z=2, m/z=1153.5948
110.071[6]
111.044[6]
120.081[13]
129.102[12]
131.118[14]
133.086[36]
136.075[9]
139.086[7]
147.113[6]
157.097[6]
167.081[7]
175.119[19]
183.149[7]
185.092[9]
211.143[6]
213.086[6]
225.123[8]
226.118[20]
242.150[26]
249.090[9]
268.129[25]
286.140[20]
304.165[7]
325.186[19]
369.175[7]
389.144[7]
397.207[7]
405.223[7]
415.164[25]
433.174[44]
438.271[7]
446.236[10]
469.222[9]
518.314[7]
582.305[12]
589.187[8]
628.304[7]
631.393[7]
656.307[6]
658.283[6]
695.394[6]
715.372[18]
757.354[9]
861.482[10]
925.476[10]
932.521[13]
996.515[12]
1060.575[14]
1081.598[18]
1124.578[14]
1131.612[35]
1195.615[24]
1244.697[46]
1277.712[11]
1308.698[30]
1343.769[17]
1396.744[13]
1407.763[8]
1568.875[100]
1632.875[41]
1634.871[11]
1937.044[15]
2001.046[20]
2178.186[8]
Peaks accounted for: 175.119 = y1, 469.222 = y3, 582.305 = y4, 695.394 = y5, 925.476 = y7, 996.515 = y8, 1124.578 = y9, 1195.615 = y10, 1308.698 = y11, 1407.763 = y12, 1632.875 = y14, 242.150 = b2, 405.223 = y3-CH4SO, 631.393 = y5-CH4SO, 861.482 = y7-CH4SO, 932.521 = y8-CH4SO, 1060.575 = y9-CH4SO, 1131.612 = y10-CH4SO, 1244.697 = y11-CH4SO, 1343.769 = y12-CH4SO, 1568.875 = y14-CH4SO, 2001.046 = y18-CH4SO, 225.123 = b2-NH3, 656.307 = b6-H2O, 268.129 = internal-PST-H2O, 286.140 = internal-PST, 325.186 = internal-PQV, 433.174 = internal-PSTM(ox), 438.271 = internal-PQVL, 658.283 = internal-PSTM(ox)PQ, 120.081 = imm F
Putative IDs:
* LQPSTM(ox)PQVLAQATEILFM(ox)R (99%)
Elemental formula: C101H168N26O31S2
Precursor error: -2.6 ppm
Share of listed intensity explained: 64%
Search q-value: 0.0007
Precursor neutral mass: 2305.175 Da
Order not fixed by the main ion series: L1-Q2, P3-M6, P7-Q8, T14-E15, F18-M19

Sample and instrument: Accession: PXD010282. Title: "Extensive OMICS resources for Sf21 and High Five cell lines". The study covers Spodoptera frugiperda and Trichoplusia ni. Experimental condition: strain: Sf21; material: cells; extract: tryptic peptides, high pH reversed-phase prefractionated; method: MaxQuant Andromeda peak list, HCD FTMS. The proteins had been digested by trypsin. Fragments with a clear isotope pattern were recalculated as singly charged ions.